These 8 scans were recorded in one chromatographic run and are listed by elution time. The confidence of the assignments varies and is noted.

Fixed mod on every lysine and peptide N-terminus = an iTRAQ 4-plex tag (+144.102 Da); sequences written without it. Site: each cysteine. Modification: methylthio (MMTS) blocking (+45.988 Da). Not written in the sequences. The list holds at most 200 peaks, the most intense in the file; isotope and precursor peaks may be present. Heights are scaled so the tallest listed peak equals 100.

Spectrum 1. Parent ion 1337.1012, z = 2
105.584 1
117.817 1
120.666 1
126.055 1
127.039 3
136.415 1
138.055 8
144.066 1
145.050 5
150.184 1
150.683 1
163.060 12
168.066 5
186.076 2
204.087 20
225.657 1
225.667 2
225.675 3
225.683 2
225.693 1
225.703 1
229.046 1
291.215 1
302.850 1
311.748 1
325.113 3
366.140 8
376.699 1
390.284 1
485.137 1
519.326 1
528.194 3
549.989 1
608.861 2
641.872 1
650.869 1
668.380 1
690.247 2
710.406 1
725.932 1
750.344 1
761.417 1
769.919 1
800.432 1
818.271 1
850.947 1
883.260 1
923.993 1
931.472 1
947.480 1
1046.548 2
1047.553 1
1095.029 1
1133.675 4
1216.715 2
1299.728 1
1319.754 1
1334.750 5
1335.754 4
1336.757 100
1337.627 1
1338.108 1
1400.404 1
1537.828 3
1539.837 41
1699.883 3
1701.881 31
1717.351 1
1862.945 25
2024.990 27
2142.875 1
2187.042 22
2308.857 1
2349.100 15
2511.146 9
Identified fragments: none
Suggested sequence: not identified
Neutral mass: 2672.188 Da

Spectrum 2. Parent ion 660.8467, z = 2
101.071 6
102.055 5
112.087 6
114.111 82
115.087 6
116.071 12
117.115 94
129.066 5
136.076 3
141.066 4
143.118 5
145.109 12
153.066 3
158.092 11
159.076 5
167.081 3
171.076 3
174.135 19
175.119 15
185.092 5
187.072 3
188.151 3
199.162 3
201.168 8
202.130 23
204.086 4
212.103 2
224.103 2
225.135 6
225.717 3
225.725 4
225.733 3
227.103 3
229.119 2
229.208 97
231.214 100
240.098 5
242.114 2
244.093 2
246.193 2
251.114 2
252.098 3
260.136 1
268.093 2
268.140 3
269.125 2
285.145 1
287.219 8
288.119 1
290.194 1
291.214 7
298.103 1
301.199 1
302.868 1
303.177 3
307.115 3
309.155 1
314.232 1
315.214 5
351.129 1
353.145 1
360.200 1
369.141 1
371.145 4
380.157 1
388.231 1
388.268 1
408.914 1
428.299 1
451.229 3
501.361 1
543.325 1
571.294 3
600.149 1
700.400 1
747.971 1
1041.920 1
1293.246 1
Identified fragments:
175.119 y1 +R
303.177 y2 +Q
202.130 b1 +G
315.214 b2 +I
428.299 b3 +I
543.325 b4 +D
158.092 y1-NH3
174.135 a1
287.219 a2
101.071 imm(Q)
102.055 imm(E)
112.087 imm(R-NH3)
145.109 whole tag
114.111 reporter
117.115 reporter
Suggested sequence: GIIDSTTGEQR
Assignment confidence: 55%
Also possible: another sequence or form (45%)
Neutral mass: 1319.679 Da

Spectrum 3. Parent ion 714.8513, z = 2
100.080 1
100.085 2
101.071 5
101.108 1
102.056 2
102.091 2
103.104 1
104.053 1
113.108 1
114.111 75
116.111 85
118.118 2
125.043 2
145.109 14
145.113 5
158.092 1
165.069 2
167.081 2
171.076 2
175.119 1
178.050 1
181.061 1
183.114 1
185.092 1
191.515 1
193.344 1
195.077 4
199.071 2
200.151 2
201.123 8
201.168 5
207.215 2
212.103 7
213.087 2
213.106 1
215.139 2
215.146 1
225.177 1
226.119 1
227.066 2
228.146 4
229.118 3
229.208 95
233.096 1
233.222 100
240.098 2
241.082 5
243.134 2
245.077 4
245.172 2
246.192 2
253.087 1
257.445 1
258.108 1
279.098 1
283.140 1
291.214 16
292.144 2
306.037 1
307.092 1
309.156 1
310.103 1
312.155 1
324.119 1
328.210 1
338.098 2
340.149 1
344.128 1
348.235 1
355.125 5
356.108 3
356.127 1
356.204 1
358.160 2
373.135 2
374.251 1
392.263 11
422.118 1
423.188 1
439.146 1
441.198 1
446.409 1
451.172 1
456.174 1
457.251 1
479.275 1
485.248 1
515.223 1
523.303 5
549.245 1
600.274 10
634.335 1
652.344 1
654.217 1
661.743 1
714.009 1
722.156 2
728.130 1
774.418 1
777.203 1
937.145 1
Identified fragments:
291.214 y1 +K
392.263 y2 +T
523.303 y3 +M
652.344 y4 +E
292.144 b1 +M[Oxidation]
549.245 b3 +QE
374.251 y2-H2O
634.335 y4-H2O
356.204 b2-CH4SO
485.248 b3-CH4SO
600.274 b4-CH4SO
101.071 imm(Q)
102.056 imm(E)
104.053 imm(M)
145.109 whole tag
114.111 reporter
116.111 reporter
Suggested sequence: M[Oxidation]QEDIEMTK
Assignment confidence: 90%
Formula: C53[13C]6H101N13[15N]2O21S2; Share of listed intensity explained: 41%; Neutral mass: 1427.688 Da

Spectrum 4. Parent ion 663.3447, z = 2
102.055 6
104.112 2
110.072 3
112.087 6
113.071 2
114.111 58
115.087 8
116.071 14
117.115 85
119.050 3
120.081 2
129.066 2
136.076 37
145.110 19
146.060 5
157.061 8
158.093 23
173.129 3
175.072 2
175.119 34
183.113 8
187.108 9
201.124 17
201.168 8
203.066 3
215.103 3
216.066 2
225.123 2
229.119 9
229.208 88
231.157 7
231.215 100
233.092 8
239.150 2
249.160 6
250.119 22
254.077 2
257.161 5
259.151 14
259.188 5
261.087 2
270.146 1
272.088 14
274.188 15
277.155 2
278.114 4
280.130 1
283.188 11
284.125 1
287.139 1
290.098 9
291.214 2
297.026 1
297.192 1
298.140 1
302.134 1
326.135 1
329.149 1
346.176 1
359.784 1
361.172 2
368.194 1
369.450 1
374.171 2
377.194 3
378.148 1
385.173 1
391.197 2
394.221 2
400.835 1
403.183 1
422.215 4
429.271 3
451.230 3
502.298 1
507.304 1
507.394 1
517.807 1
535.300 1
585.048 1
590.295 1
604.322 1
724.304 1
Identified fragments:
175.119 y1 +R
274.188 y2 +V
502.298 y4 +VE
259.151 b1 +N
422.215 b2 +Y
535.300 b3 +L
158.093 y1-NH3
257.161 y2-NH3
604.322 b4-H2O
231.157 a1
394.221 a2
507.304 a3
272.088 internal SSD-H2O
284.125 internal SDV-H2O
290.098 internal SSD
302.134 internal SDV
403.183 internal LSSD
102.055 imm(E)
112.087 imm(R-NH3)
136.076 imm(Y)
145.110 whole tag
114.111 reporter
117.115 reporter
Suggested sequence: NYLSSDVEVR
Assignment confidence: 75%
Also possible: another sequence or form (25%)
Neutral mass: 1324.675 Da

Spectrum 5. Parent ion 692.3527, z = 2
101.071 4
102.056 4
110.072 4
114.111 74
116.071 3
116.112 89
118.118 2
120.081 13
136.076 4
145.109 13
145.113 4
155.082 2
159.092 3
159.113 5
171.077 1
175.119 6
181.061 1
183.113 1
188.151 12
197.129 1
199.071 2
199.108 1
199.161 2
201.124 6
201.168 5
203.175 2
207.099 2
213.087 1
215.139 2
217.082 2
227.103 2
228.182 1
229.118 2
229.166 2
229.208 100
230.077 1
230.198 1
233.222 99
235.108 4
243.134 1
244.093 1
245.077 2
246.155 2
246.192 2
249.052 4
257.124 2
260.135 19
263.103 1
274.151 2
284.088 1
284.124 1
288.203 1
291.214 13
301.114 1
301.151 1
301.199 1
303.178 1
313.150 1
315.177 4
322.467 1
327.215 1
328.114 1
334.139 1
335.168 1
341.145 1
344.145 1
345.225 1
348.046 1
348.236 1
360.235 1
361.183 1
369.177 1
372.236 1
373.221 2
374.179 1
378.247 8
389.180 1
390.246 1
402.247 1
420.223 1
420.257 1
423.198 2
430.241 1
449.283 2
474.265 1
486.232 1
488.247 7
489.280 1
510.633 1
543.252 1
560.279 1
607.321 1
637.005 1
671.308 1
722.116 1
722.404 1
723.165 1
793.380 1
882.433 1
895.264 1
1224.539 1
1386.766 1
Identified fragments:
291.214 y1 +K
378.247 y2 +S
449.283 y3 +A
260.135 b1 +D
373.221 b2 +L
488.247 b3 +D
360.235 y2-H2O
345.225 a2
120.081 imm(F)
145.109 whole tag
114.111 reporter
116.112 reporter
Suggested sequence: DLDFANDASK
Assignment confidence: 60%
Also possible: another sequence or form (40%)
Neutral mass: 1382.691 Da

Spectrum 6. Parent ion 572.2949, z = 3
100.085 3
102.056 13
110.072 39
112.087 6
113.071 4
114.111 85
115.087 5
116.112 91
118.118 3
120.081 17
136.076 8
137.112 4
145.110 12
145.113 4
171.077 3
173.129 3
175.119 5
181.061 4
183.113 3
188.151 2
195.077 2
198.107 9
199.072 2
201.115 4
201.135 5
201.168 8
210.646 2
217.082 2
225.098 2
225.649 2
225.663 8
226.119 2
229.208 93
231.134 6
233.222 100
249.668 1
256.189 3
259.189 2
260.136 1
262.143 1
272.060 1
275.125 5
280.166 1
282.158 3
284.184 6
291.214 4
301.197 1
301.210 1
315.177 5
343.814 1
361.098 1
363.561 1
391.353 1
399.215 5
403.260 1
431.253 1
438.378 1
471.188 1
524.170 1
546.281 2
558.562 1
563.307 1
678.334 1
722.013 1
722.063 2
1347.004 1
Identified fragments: none
Suggested sequence: unidentified
Neutral mass: 1713.863 Da

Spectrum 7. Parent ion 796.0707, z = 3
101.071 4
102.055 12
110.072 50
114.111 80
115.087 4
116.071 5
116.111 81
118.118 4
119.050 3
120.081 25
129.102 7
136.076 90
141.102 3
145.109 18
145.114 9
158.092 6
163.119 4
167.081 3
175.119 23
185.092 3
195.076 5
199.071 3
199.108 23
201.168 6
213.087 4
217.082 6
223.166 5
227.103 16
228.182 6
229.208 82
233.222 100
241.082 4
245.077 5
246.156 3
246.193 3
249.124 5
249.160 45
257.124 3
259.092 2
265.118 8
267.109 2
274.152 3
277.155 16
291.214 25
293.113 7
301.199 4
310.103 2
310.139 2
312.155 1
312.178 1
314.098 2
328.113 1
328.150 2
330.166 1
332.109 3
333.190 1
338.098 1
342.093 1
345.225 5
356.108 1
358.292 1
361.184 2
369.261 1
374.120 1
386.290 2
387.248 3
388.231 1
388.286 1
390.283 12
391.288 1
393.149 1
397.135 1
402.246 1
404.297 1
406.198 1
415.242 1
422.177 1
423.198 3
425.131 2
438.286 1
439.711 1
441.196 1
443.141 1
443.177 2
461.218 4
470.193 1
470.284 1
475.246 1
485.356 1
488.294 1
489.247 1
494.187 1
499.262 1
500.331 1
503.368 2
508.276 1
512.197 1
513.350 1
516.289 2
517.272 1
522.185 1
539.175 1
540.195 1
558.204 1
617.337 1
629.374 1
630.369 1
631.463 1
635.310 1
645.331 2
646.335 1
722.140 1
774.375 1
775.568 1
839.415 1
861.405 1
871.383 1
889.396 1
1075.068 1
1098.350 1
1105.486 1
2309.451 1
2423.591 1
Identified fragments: none
Suggested sequence: unassigned
Neutral mass: 2385.190 Da

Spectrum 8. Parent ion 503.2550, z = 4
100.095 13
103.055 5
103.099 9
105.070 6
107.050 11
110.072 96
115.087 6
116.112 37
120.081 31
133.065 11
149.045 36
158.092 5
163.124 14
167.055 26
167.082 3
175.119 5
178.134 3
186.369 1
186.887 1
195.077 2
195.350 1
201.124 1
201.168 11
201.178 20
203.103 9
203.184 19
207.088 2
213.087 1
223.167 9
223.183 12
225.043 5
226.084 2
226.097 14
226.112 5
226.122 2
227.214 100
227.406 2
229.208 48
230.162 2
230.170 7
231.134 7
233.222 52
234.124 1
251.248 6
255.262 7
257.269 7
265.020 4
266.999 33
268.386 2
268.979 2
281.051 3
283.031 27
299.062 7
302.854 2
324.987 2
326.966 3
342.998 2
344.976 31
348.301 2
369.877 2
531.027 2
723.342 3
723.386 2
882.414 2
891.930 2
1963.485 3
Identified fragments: none
Suggested sequence: unassigned
Neutral mass: 2008.991 Da

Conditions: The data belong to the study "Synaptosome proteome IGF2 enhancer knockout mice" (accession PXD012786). This sample is of Mus musculus origin. Sample details: strain: 129S1 background; material: striatal synaptosomes; itraq channels: wild type and Igf2 enhancer knockout striatum pools. Proteins were proteolysed with trypsin. Recorded on Q Exactive.